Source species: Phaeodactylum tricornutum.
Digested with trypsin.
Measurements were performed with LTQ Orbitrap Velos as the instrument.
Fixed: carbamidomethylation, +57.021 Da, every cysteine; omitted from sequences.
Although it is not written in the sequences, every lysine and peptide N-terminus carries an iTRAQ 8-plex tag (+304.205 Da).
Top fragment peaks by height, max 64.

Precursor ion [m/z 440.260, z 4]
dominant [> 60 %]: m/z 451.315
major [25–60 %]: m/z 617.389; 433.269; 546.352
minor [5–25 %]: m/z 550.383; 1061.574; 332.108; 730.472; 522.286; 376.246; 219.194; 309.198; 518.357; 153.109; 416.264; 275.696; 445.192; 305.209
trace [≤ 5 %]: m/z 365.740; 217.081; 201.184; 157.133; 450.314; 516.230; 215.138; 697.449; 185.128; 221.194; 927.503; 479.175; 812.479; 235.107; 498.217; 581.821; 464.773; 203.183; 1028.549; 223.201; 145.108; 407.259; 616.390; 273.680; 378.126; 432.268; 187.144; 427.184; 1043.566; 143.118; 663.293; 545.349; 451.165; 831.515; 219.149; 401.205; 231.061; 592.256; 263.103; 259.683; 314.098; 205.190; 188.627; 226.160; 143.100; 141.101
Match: AGIALTDDFVK (0.99)
Mods: only the fixed ones | Explained intensity: 77%
Peak assignments: int(IA-CO) = 157.133, int(IA) = 185.128, int(LT-CO) = 187.144, int(LT) = 215.138, int(TD) = 217.081, y1++ = 226.160, int(DD) = 231.061, int(DF-CO) = 235.107, int(DF) = 263.103, y2++ = 275.696, cleaved tag = 305.209, int(TDD-H2O) = 314.098, int(TDD) = 332.108, b1 = 376.246, int(DDF) = 378.126, b2 = 433.269, int(LTDD) = 445.192, y1 = 451.315, int(TDDF) = 479.175, a3 = 518.357, b3 = 546.352, y2 = 550.383, b4 = 617.389, y3 = 697.449, b5 = 730.472, y4 = 812.479, b6 = 831.515, y5 = 927.503, y6 = 1028.549, b8-H2O = 1043.566, b8 = 1061.574